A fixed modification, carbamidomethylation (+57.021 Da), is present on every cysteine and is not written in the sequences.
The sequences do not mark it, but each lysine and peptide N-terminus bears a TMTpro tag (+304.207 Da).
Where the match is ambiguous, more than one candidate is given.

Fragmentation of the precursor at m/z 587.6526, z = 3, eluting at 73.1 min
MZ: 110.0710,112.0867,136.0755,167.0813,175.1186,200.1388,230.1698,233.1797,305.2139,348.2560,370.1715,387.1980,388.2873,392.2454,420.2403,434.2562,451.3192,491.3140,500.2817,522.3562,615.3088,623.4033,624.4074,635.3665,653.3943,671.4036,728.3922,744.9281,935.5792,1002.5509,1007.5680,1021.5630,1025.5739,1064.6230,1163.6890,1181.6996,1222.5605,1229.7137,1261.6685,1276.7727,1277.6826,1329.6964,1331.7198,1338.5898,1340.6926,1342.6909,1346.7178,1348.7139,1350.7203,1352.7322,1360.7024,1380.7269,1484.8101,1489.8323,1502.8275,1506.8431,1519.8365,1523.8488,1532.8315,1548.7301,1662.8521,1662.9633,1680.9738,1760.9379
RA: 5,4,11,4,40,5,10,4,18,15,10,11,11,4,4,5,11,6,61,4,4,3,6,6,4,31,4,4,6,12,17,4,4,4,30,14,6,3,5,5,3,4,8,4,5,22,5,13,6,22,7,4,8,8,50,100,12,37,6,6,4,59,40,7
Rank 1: EKS[Phospho]LDLPDR - 0.99
Calculated mass: 1759.9367 Da
Explained intensity: 25%
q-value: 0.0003
Source protein: Disks large-associated protein 2 (Dlgap2, P97837)
Location: 1010-1018
Species: Rattus norvegicus
Order not shown by the fragments: K2-S3, P7-D8
Annotated peaks:
imm R-NH3	112.0867
y1	175.1186
whole tag	305.2139
y3-NH3	370.1715
y3	387.1980
b1	434.2562
y4	500.2817
y5	615.3088
y6	728.3922
b8-H3PO4^2	744.9281
b3-H3PO4	935.5792
b5-H3PO4	1163.6890
y8-H3PO4	1229.7137
b5	1261.6685
b6-H3PO4	1276.7727
p	1760.9379

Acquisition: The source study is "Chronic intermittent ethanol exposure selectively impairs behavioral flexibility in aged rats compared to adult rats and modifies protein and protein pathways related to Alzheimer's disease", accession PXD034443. The biological source of the sample is Rattus norvegicus. Recorded for this sample: material: hippocampus; time: aged (70 weeks old at start); extract: phosphopeptide enrichment; tmt mix: ethanol gavage and water gavage rats; fraction: 5. Proteolysis: trypsin. Run on Q Exactive HF.